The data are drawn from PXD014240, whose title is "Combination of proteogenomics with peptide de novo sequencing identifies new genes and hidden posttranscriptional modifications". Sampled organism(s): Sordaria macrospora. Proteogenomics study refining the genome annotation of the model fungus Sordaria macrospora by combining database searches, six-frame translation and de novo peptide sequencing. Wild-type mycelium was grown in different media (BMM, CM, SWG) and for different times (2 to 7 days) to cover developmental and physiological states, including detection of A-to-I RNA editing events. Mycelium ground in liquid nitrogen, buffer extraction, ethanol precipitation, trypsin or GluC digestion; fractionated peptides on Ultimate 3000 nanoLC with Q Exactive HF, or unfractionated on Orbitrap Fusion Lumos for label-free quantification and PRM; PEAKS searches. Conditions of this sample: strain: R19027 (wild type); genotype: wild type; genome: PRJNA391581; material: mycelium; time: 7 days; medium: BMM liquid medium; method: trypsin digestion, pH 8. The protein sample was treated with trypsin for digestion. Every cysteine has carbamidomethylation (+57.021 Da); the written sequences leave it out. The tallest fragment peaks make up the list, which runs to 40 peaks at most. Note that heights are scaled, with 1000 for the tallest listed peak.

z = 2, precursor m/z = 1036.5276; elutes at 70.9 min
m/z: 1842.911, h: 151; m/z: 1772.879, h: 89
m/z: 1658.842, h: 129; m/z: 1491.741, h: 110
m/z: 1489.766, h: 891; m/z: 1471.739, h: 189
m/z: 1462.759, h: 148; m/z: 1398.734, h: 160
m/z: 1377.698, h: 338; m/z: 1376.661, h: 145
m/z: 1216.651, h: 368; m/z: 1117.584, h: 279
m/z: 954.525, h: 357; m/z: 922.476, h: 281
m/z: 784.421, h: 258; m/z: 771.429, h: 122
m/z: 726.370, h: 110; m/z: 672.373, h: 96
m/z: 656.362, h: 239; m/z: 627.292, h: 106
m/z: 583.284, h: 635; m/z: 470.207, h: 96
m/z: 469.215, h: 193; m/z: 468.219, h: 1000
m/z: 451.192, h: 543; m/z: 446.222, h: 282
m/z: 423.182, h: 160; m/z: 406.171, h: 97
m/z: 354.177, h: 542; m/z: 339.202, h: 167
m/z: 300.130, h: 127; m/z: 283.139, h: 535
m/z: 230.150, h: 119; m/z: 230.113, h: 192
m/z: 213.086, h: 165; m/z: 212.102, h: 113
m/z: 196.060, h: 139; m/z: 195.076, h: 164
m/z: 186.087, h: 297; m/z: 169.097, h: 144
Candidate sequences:
* TKTDPIQGLYVCLPANANP | 99%
Modified residues: only the fixed ones
Elemental formula: C91H146N24O29S
Calculated monoisotopic mass: 2071.0408 Da
Share of listed intensity explained: 71%
Bonds covered: 10 of 18
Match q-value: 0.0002
Source protein: Uncharacterized protein (SMACR_07978, A0A8S8ZTL5)
Protein's organism: Sordaria macrospora
Measured neutral mass: 2071.041 Da
Specificity: one end was not made by the enzyme
Residues the ladder does not order: T1-K2, T3-D4, P5-I6, G8-L9, P14-A17, N18-P19
Peak assignments:
y2: 230.113
y6: 583.284
b2: 230.150
b4: 446.222
b6: 656.362
b7: 784.421
b9: 954.525
b10: 1117.584
b11: 1216.651
b12: 1376.661
b13: 1489.766
b17: 1842.911
y2-H2O: 212.102
y2-NH3: 213.086
y3-H2O: 283.139
b13-H2O: 1471.739
internal PA: 169.097
internal QG: 186.087
internal NAN: 300.130
internal PIQ: 339.202
internal PANA: 354.177
internal PANAN: 468.219
internal PIQGLY: 672.373